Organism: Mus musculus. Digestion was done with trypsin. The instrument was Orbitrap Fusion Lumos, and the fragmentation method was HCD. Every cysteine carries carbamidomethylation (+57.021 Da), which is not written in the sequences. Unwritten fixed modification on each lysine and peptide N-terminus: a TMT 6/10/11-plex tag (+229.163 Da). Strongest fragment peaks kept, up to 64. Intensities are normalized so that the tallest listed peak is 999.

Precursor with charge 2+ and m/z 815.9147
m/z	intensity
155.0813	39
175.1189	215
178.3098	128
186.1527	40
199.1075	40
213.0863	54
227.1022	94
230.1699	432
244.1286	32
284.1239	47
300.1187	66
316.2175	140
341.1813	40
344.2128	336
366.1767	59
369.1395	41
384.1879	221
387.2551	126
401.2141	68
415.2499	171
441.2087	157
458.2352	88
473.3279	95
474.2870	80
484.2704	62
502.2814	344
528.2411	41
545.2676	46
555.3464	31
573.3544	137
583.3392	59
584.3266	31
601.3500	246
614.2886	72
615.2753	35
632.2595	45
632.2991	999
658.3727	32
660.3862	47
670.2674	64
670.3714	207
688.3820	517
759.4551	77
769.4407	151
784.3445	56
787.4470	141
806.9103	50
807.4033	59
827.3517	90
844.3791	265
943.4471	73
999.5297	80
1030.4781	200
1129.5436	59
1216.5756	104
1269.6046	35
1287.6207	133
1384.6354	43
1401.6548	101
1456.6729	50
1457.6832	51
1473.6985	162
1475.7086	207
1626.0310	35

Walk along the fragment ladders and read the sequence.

The precursor's neutral mass is 1629.815 Da, given m/z 815.9147 and charge 2+.

y series (read from the C-terminus; start 19.018, water plus a proton):
y1 175.1189: +156.1011 = R
y3 401.2141: +226.0952 = possibly E + P (order not shown)
y4 458.2352: +57.0211 = G
y5 545.2676: +87.0324 = S
y6 632.2991: +87.0315 = S
y8 844.3791: +212.0800 = possibly D + P (order not shown)
y9 943.4471: +99.0680 = V
y10 1030.4781: +87.0310 = S
y11 1129.5436: +99.0655 = V
y12 1216.5756: +87.0320 = S
y13 1287.6207: +71.0451 = A
MH+ minus the last y ion: 343.20 = N with the terminal +229.16

b ladder (N-terminus first), start = proton (1.007):
b1 344.2128: +343.2055 = N with the terminal +229.16
b2 415.2499: +71.0371 = A
b3 502.2814: +87.0315 = S
b4 601.3500: +99.0686 = V
b5 688.3820: +87.0320 = S
b6 787.4470: +99.0650 = V
b8 999.5297: +212.0827 = possibly D + P (order not shown)

The steps fix NASVSV[212.0827 Da]SSG[226.0952 Da]R, where a mass stands for residues that they leave open.

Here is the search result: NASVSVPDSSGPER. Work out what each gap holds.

- PD: calculated 212.080, observed 212.0827
- PE: calculated 226.095, observed 226.0952
The peptide's calculated mass is 1629.816 Da.

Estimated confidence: 0.99
Annotation: 155.0813 (internal-GP), 175.1189 (y(1)), 199.1075 (internal-PE-CO), 213.0863 (internal-PD), 227.1022 (internal-PE), 230.1699 (intact tag), 284.1239 (internal-GPE), 300.1187 (internal-PDS), 316.2175 (a(1)), 344.2128 (b(1)), 384.1879 (y(3)-NH3), 387.2551 (a(2)), 401.2141 (y(3)), 415.2499 (b(2)), 441.2087 (y(4)-NH3), 458.2352 (y(4)), 474.2870 (a(3)), 484.2704 (b(3)-H2O), 502.2814 (b(3)), 528.2411 (y(5)-NH3), 545.2676 (y(5)), 573.3544 (a(4)), 583.3392 (b(4)-H2O), 584.3266 (b(4)-NH3), 601.3500 (b(4)), 614.2886 (y(6)-H2O), 615.2753 (y(6)-NH3), 632.2991 (y(6)), 660.3862 (a(5)), 670.3714 (b(5)-H2O), 688.3820 (b(5)), 759.4551 (a(6)), 769.4407 (b(6)-H2O), 787.4470 (b(6)), 806.9103 (precursor-H2O^2), 807.4033 (precursor-NH3^2), 827.3517 (y(8)-NH3), 844.3791 (y(8)), 943.4471 (y(9)), 999.5297 (b(8)), 1030.4781 (y(10)), 1129.5436 (y(11)), 1216.5756 (y(12)), 1269.6046 (y(13)-H2O), 1287.6207 (y(13))